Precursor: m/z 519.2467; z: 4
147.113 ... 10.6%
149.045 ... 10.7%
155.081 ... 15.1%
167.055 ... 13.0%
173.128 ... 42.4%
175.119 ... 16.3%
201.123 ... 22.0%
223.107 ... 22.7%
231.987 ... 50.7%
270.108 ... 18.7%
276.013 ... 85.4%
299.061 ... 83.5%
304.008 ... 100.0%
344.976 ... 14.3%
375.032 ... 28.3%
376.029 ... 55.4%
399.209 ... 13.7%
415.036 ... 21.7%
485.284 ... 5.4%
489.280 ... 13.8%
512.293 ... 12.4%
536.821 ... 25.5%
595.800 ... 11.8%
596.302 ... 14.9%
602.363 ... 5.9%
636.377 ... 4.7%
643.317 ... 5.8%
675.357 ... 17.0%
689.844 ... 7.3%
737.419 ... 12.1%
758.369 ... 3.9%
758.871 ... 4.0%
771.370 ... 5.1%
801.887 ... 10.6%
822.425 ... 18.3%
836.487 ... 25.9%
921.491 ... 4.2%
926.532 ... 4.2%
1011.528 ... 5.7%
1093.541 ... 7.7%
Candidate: GPSTESGFYHDFFLGKER
ID confidence: probable, 90%
Modified residues: none
Share of listed intensity explained: 9%
Cleavages seen: 7 of 17
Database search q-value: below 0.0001
Order not shown by the fragments: G1-P2, S3-E5, G7-H10, D11-F13, G15-E17
Peaks accounted for: 175.119 y1; 489.280 y4; 602.363 y5; 1011.528 y8; 758.369 y12++; 801.887 y13++; 155.081 b2; 758.871 y12++ iso1

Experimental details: The specimen is from Mus musculus. The peptides come from proteins digested with trypsin. Instrument and fragmentation method: Q Exactive HF-X, HCD.